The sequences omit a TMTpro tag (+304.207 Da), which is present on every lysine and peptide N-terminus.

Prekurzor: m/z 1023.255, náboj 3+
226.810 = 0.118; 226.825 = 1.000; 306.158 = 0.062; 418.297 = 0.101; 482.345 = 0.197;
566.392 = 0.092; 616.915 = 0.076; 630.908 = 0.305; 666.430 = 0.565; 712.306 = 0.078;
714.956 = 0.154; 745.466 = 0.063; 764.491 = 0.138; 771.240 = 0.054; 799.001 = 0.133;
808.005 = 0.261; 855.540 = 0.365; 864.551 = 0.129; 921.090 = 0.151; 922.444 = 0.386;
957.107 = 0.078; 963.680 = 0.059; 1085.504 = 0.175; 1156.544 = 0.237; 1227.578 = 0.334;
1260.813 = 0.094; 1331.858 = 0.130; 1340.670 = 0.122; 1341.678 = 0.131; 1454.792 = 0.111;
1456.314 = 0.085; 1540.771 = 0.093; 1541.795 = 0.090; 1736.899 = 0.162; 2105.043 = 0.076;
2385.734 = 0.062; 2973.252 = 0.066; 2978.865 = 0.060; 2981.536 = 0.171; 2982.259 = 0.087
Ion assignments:
306.158	y2 +MR
712.306	y5 +NYE
922.444	y7 +PI
1085.504	y8 +Y
1156.544	y9 +A
1227.578	y10 +A
1340.670	y11 +L
1540.771	y13 +SL
1736.899	y15 +PV
418.297	b1 +L
963.680	b3 +KL
482.345	b3(2+)
566.392	b5(2+) +PA
1260.813	b6 +E
630.908	b6(2+)
1331.858	b7 +A
666.430	b7(2+)
714.956	b8(2+) +P
764.491	b9(2+) +V
808.005	b10(2+) +S
864.551	b11(2+) +L
921.090	b12(2+) +L
799.001	b10-H2O(2+)
855.540	b11-H2O(2+)
1341.678	y11 13C
Candidates, best first:
#1 LKLPAEAPVSLLAAYPINYEMR - firm, 99%
Modifications: only the fixed ones
Molecular formula: C130[13C]14H233N29[15N]4O37S
Share of listed intensity explained: 68%
Bond coverage: 15 of 21
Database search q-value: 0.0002
Species: Bdellovibrio bacteriovorus
Observed mass: 3066.743 Da

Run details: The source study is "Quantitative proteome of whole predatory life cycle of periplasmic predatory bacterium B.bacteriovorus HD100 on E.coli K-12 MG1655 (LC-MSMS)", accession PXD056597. The sample was obtained from Bdellovibrio bacteriovorus HD100. Experimental condition: strain: HD100 and K-12 MG1655; material: cell pellet; genotype: wild type; medium: Ca/HEPES buffer. Protease: trypsin. Acquired on Orbitrap Fusion Lumos.